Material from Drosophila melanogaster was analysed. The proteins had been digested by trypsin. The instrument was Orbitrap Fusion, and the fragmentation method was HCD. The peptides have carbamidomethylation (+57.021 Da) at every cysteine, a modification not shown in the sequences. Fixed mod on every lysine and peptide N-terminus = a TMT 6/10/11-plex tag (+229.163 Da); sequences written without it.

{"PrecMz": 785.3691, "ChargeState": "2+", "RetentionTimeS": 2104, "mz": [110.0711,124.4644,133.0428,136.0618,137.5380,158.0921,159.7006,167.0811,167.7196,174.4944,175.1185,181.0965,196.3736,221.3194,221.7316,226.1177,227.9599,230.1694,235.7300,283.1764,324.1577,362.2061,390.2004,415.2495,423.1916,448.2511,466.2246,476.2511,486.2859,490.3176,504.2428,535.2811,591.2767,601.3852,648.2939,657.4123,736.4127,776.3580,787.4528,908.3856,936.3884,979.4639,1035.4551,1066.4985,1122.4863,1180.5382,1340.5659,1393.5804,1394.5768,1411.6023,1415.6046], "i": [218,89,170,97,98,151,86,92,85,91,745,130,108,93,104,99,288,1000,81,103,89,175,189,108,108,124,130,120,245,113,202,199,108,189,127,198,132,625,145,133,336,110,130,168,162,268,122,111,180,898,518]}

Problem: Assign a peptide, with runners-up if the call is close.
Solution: {"CNSGQCVSSSVR": "99%"}

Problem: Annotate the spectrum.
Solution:
133.0428 imm C(cam)
158.0921 y1-NH3+
175.1185 y1+
230.1694 intact tag
362.2061 a1+
390.2004 b1+
448.2511 y4+
476.2511 a2+
504.2428 b2+
535.2811 y5+
591.2767 b3+
648.2939 b4+
776.3580 b5+
908.3856 a6+
936.3884 b6+
979.4639 y9+
1035.4551 b7+
1066.4985 y10+
1122.4863 b8+
1180.5382 y11+

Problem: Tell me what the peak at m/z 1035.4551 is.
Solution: mz=1035.4551; ion=b7+; description=the first 7 residues (CNSGQCV), charge 1+

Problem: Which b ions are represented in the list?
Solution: b1, b2, b3, b4, b5, b6, b7 and b8.

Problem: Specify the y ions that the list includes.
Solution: y1, y4, y5, y9, y10 and y11.